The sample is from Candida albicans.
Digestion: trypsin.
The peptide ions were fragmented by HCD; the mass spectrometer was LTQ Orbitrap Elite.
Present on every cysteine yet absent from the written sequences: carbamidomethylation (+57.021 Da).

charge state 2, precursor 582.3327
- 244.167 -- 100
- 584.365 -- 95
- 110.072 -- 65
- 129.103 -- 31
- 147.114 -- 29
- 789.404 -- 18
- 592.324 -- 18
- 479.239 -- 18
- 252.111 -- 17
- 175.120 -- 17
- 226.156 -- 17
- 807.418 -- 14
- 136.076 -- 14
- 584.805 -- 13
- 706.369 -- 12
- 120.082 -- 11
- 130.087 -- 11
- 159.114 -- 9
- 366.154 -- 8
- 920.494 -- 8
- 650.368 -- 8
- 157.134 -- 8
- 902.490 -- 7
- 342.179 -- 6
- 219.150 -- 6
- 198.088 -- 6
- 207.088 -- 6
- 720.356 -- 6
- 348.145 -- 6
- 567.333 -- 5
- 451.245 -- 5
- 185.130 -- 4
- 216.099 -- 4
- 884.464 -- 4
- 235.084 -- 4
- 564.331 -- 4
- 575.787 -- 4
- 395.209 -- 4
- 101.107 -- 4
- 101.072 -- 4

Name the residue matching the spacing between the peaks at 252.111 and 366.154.
It works out to 114.043, which fits asparagine (N) (residue mass 114.043).

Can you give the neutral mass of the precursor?
1162.651 Da, i.e. (m/z − 1.00728) × 2.

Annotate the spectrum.
y1 at 147.114; y2 at 244.167; b2 at 252.111; b3 at 366.154; b4 at 479.239; b5 at 592.324; b6 at 706.369; b7 at 807.418; b8 at 920.494; y1-18 at 129.103; y1-17 at 130.087; y2-18 at 226.156; b2-17 at 235.084; b3-18 at 348.145; b7-18 at 789.404; b7-18^2 at 395.209; b8-18 at 902.490; a4 at 451.245; a5 at 564.331; internal NT-18 at 198.088; internal NT at 216.099; internal NNL at 342.179; Imm-K at 101.107; Imm-H at 110.072

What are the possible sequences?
{"HNNLINTIPK": "very high, 99%"}

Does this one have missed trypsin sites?
No, none.

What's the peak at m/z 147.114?
m/z 147.114 corresponds to y1, i.e. the last residue (K), charge 1+.